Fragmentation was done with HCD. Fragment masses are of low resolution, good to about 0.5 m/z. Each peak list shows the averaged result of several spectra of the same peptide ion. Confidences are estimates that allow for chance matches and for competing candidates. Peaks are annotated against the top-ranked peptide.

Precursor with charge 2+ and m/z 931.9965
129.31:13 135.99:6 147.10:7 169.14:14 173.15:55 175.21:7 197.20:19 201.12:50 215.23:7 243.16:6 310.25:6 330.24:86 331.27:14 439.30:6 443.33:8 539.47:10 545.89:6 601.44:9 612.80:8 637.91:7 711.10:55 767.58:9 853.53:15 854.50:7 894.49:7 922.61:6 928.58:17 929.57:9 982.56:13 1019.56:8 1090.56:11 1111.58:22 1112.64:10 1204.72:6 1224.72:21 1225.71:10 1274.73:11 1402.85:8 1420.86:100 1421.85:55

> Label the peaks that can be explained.
147.10 (y1); 331.27 (y3); 539.47 (y5); 853.53 (y8); 982.56 (y9); 1111.58 (y10); 1224.72 (y11); 612.80 (y11 2+); 1420.86 (y13); 711.10 (y13 2+); 767.58 (y14 2+); 201.12 (b2); 330.24 (b3); 443.33 (b4); 129.31 (y1-H2O); 1402.85 (y13-H2O); 173.15 (a2); 854.50 (y8 M+1); 1112.64 (y10 M+1); 1225.71 (y11 M+1); 1421.85 (y13 M+1)

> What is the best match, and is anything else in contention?
* SIEIPVIEEGQEHALAK - confident

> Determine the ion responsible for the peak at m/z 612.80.
The peak at m/z 612.80 is assigned to y11 2+, which represents the last 11 residues (IEEGQEHALAK), charge 2+.

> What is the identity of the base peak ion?
m/z 1420.86 corresponds to y13, i.e. the last 13 residues (PVIEEGQEHALAK), charge 1+.